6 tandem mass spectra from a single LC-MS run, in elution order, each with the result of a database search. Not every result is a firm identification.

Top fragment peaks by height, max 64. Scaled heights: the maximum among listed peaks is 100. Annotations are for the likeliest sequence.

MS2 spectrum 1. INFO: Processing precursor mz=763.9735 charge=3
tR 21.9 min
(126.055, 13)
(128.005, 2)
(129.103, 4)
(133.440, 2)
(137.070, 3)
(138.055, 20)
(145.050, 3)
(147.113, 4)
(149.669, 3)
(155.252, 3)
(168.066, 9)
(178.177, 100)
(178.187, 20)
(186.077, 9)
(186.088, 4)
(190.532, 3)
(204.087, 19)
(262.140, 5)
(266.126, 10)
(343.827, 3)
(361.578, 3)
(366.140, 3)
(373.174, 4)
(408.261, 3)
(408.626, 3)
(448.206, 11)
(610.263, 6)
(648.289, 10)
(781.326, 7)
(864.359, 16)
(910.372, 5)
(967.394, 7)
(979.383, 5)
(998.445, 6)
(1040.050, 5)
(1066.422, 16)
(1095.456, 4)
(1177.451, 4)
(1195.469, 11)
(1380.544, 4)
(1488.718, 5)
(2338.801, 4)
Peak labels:
mz,ion
147.113,y1 +K
262.140,y2 +D
448.206,y4 +GE
648.289,y6 +AE
864.359,y8 +SE
979.383,y9 +D
1066.422,y10 +S
1195.469,y11 +E
1380.544,y13 +GQ
266.126,b2 +HQ
610.263,b5 +SEQ
781.326,b7 +GN
910.372,b8 +Q(+0.98)
967.394,b9 +G
1095.456,b10 +Q
129.103,y1-H2O
373.174,y3-H2O
1177.451,y11-H2O
Proposed sequence: HQSEQGNQ(+0.98)GQESDSEAEGEDK [fairly high, 95%]
Modified residues: deamidation on Q8
Explained intensity: 35%
Backbone bonds with an ion: 13 of 20
Order not fixed by the main ion series: H1-Q2, S3-Q5, G6-N7, S14-E15, A16-E17, G18-E19

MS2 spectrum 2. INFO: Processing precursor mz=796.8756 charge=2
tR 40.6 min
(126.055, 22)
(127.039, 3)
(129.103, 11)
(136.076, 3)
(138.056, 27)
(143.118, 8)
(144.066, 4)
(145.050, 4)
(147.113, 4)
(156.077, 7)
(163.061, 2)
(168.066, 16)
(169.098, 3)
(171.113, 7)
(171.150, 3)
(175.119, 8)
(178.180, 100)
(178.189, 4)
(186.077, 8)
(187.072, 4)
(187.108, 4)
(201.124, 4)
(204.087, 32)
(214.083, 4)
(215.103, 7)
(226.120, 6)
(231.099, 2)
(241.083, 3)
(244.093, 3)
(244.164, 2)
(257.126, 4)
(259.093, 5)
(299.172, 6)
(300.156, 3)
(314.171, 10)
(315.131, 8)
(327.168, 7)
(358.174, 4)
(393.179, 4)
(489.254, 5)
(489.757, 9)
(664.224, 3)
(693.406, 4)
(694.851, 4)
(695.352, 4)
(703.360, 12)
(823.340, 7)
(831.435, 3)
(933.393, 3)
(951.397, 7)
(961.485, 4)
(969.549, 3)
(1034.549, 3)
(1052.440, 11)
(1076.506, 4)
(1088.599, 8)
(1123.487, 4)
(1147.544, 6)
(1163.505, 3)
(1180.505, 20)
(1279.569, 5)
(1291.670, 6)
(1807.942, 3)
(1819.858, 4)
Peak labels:
mz,ion
175.119,y1 +R
823.340,y8
951.397,y9 +Q
1052.440,y10 +T
1123.487,y11 +A
1180.505,y12 +G
1279.569,y13 +V
215.103,b2 +VD
314.171,b3 +V
933.393,y9-H2O
187.108,a2
Proposed sequence: VDVVGATQGQ(+0.98)AGSC(+57.02)SR [fairly high, 90%]
Modified residues: deamidation on Q10 and carbamidomethylation on C14
Explained intensity: 17%
Backbone bonds with an ion: 8 of 15
Order not fixed by the main ion series: V1-D2, G9-S15

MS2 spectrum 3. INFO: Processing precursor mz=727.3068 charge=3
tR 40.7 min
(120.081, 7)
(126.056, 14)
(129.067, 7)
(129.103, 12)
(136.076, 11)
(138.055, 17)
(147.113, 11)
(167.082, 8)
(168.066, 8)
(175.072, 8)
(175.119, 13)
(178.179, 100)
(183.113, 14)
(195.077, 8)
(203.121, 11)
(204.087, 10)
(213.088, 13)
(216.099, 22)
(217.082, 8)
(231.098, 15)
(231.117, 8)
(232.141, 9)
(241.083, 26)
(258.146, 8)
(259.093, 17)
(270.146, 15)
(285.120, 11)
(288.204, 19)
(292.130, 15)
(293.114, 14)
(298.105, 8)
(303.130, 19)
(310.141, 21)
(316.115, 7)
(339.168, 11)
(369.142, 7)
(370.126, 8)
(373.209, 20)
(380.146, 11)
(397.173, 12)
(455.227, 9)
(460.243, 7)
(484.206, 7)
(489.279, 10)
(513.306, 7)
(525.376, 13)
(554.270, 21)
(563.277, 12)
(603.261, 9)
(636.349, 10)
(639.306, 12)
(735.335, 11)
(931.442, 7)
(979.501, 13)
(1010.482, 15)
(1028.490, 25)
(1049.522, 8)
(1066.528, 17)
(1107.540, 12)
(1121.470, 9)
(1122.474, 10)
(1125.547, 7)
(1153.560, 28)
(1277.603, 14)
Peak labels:
mz,ion
147.113,y1 +K
373.209,y3 +PE
460.243,y4 +S
931.442,y9
1028.490,y10 +P
1125.547,y11 +P
563.277,y11²⁺
259.093,b2 +EE
129.103,y1-H2O
258.146,y2-H2O
1010.482,y10-H2O
1107.540,y11-H2O
554.270,y11-H2O²⁺
241.083,b2-H2O
370.126,b3-H2O
231.098,a2
298.105,int EEG-H2O
316.115,int EEG
Proposed sequence: EEEEGAAATS(+79.97)PPAEEAASPEK [medium, 75%]; EEEEGAAAT(+79.97)SPPAEEAASPEK [very low, 15%]
Same sequence; the site is what is uncertain.

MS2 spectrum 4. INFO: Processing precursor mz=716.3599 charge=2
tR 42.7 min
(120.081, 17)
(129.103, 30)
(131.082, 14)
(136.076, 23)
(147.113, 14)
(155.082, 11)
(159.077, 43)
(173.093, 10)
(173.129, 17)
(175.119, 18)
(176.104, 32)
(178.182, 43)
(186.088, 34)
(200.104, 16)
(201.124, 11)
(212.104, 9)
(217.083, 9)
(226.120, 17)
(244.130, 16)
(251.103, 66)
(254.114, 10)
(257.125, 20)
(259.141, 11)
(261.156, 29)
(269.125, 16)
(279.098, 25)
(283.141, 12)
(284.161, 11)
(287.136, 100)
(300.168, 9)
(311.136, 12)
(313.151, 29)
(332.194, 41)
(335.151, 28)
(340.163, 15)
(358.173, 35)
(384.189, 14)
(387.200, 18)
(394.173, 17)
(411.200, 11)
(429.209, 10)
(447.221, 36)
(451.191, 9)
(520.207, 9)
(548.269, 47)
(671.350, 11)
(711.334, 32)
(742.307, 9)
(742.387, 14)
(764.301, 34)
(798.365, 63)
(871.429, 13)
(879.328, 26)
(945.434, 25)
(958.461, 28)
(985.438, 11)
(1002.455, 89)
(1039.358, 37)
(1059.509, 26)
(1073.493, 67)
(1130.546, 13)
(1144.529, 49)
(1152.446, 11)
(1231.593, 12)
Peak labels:
mz,ion
175.119,y1 +R
387.200,y3 +PD
671.350,y6 +ANV
742.387,y7 +A
871.429,y8 +E
958.461,y9 +S
1059.509,y10 +T
1130.546,y11 +A
1231.593,y12 +T
201.124,b2 +SL
284.161,b3-H2O
173.129,a2
Proposed sequence: SLTATSEAANVPDR [fairly high, 90%]
Modified residues: none
Explained intensity: 12%
Backbone bonds with an ion: 9 of 13
Order not fixed by the main ion series: S1-L2, A9-V11, P12-D13

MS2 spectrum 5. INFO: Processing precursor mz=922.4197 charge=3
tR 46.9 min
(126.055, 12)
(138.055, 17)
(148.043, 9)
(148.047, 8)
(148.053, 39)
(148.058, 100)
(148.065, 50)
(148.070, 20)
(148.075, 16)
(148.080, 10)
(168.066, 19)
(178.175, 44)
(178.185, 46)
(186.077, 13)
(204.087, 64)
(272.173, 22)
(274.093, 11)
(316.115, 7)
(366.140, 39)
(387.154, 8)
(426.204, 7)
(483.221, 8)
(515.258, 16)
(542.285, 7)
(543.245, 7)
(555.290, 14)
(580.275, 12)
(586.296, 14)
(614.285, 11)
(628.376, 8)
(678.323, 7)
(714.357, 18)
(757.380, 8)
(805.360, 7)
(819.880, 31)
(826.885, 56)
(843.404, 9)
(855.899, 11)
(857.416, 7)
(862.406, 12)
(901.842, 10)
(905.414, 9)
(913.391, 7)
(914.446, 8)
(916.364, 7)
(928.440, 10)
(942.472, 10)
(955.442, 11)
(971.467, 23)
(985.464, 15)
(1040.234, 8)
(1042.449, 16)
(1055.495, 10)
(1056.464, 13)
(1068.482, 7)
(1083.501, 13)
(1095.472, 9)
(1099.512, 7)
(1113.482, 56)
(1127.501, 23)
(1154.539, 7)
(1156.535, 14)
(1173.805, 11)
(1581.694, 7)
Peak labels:
mz,ion
272.173,y2 +PR
515.258,y5 +GGE
586.296,y6 +A
714.357,y8 +GA
843.404,y9 +E
914.446,y10 +A
971.467,y11 +G
1099.512,y13 +GA
1156.535,y14 +G
614.285,y15²⁺ +A
678.323,y16²⁺ +Q
826.885,y19²⁺ +PGE(+14.02)
862.406,y20²⁺ +A
1083.501,y26²⁺
1154.539,y28²⁺ +AA
316.115,b3 +DEA
387.154,b4 +A
1042.449,b13
1113.482,b14 +A
1095.472,b14-H2O
Proposed sequence: DEAAAAAGGEGAAAPGE(+14.02)QAGGAGAEGAAGGEPR [fairly high, 85%]
Modified residues: methylation on E17
Explained intensity: 29%
Backbone bonds with an ion: 17 of 32
Order not fixed by the main ion series: D1-A3, G8-A13, P15-E17, G21-A22, G26-A27, G29-E31, P32-R33

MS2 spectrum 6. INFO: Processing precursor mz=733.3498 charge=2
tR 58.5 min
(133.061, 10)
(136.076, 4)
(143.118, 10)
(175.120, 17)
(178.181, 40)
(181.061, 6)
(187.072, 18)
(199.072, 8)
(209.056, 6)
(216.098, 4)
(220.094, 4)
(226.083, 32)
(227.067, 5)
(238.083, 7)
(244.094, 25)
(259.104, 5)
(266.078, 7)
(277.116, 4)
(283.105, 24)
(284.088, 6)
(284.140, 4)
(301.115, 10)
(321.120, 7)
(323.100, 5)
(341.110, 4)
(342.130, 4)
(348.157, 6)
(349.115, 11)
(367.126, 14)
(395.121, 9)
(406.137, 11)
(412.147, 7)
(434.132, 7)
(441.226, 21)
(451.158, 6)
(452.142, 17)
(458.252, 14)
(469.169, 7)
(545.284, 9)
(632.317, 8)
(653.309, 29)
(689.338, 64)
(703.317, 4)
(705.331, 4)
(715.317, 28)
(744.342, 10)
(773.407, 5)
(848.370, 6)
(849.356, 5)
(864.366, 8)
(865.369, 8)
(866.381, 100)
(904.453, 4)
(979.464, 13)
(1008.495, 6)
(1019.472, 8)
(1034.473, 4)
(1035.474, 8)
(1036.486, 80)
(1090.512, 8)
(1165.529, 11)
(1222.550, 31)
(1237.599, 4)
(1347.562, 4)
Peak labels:
mz,ion
133.061,y1 +N
220.094,y2 +S
277.116,y3 +G
773.407,b7
904.453,b8 +M
1019.472,b9 +D
1090.512,b10 +A
259.104,y3-H2O
Proposed sequence: KTESIDVMDAVGSN [fairly high, 85%]
Modified residues: none
Explained intensity: 5%
Backbone bonds with an ion: 7 of 13
Order not fixed by the main ion series: K1-V7

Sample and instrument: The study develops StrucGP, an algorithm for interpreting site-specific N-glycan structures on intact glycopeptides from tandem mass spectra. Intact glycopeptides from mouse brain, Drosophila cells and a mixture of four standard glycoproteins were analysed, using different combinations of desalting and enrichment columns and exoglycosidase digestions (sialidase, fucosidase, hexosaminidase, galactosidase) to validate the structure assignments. Protease used: trypsin. The fragmentation method was HCD, and the measurements were made on Orbitrap Fusion Lumos.